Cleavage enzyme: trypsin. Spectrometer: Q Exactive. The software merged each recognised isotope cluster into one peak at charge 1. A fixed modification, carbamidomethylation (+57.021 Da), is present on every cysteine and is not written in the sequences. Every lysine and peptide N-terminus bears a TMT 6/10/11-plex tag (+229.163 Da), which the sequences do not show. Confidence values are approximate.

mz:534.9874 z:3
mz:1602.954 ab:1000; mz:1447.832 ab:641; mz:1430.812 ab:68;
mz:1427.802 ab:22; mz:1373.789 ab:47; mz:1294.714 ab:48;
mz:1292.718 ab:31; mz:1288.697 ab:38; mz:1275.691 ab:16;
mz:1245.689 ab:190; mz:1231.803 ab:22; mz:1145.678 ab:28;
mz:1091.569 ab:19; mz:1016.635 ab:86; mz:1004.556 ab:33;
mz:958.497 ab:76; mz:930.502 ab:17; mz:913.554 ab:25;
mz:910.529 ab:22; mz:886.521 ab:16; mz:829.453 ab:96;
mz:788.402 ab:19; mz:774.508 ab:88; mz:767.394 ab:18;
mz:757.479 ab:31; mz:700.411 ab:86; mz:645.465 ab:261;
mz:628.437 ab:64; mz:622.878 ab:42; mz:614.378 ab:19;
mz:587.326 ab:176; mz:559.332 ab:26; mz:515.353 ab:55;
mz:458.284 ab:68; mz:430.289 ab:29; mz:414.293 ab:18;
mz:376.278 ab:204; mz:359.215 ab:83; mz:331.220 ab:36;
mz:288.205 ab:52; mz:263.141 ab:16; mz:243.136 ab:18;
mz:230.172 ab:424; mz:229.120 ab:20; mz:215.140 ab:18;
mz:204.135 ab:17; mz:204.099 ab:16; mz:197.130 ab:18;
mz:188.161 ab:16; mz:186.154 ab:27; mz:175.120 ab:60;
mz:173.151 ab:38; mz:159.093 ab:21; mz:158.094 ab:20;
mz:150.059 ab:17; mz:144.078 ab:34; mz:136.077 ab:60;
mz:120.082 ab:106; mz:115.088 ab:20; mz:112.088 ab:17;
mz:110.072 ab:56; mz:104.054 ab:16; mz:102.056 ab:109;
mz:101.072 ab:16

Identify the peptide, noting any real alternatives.
EVELEELRK (0.99)

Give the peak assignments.
1602.954 parent; 230.172 tag ion; 645.465 y3; 376.278 y1; 587.326 b3; 102.056 imm E; 829.453 b5; 774.508 y4; 1016.635 y6; 700.411 b4; 359.215 b1; 958.497 b6; 458.284 b2; 628.437 y3-NH3; 515.353 y2-NH3; 622.878 y8(2+); 331.220 a1; 757.479 y4-NH3; 430.289 a2; 1145.678 y7; 559.332 a3; 930.502 a6; 112.088 imm R-NH3; 886.521 y5-NH3

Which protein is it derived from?
Sec-independent protein translocase protein TatB (tatB, Q0K699), residues 53 to 61.

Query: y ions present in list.
y1, y3, y4, y6, y7 and y8.